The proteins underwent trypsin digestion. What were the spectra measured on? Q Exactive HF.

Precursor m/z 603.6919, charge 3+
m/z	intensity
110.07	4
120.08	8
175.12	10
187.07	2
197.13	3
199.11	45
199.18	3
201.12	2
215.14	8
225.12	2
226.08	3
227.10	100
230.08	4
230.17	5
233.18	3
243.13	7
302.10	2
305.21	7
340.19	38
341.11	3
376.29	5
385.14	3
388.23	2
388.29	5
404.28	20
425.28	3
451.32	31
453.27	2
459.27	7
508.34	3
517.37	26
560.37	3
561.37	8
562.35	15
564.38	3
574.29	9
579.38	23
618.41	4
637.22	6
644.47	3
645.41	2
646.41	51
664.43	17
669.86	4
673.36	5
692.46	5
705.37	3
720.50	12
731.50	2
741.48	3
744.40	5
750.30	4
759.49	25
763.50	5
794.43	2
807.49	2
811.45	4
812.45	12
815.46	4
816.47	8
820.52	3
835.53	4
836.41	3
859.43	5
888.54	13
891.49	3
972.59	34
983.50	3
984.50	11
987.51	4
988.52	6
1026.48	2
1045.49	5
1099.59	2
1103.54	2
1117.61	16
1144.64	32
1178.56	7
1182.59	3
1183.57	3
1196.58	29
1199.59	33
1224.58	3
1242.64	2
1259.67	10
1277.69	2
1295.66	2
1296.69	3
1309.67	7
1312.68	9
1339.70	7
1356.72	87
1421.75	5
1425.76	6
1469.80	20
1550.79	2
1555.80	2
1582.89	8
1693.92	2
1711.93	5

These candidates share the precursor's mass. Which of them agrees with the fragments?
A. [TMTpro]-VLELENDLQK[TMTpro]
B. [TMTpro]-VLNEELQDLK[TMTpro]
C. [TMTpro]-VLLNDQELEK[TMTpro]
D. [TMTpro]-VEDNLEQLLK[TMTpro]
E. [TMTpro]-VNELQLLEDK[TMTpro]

Answer: A
Matched b and y ions stand at 10 for A, 4 for B, 3 for C, 2 for D and 2 for E.

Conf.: 99%
Fragment matches: y1 = 451.32, y2 = 579.38, y3 = 692.46, y4 = 807.49, b1 = 404.28, b2 = 517.37, b3 = 646.41, b4 = 759.49, b5 = 888.54, b7 = 1117.61, y2-H2O = 561.37, y2-NH3 = 562.35, b4-H2O = 741.48, b7-H2O = 1099.59, a1 = 376.29, a3 = 618.41, a4 = 731.50, intact tag = 305.21